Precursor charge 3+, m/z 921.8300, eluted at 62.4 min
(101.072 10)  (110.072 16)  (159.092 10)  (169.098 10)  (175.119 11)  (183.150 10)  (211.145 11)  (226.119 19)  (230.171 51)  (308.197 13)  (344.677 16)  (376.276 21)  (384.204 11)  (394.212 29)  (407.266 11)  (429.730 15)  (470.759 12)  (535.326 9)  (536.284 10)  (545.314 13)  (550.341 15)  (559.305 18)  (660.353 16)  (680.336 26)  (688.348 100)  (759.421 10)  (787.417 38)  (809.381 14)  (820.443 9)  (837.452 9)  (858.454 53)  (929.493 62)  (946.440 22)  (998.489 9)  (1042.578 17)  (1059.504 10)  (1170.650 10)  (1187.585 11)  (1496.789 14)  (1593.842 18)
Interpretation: (+229.16)-GTGNEVAALQPPLVQLHEGSPYTR, probability 99%
Calculated mass: 2762.4554 Da
Precursor error: +4.6 ppm
Explained intensity: 75%
Cleavages seen: 14 of 23
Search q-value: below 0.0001
From protein: Collagen alpha-1(XVIII) chain (Col18a1, P39061)
Position in protein: 1515-1538
Observed mass: 2762.468 Da
Order not fixed by the main ion series: G1-N4, P12-V14, Q15-L16, G19-S20, P21-T23
Assigned peaks: 175.119 [y_1] | 536.284 [y_4] | 680.336 [y_6] | 809.381 [y_7] | 946.440 [y_8] | 1187.585 [y_10] | 1496.789 [y_13] | 1593.842 [y_14] | 559.305 [b_4] | 688.348 [b_5] | 787.417 [b_6] | 858.454 [b_7] | 929.493 [b_8] | 1042.578 [b_9] | 660.353 [a_5] | 759.421 [a_6] | 183.150 [internal-PL-CO] | 211.145 [internal-PL] | 226.119 [internal-QP] | 308.197 [internal-PPL] | 407.266 [internal-PPLV] | 535.326 [internal-PPLVQ] | 101.072 [immonium Q] | 110.072 [immonium H] | 230.171 [intact tag]

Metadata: Sample source (organism): Mus musculus. The sample: material: skeletal muscle. Protease used: trypsin. The mass spectrometer used for acquisition was Q Exactive HF.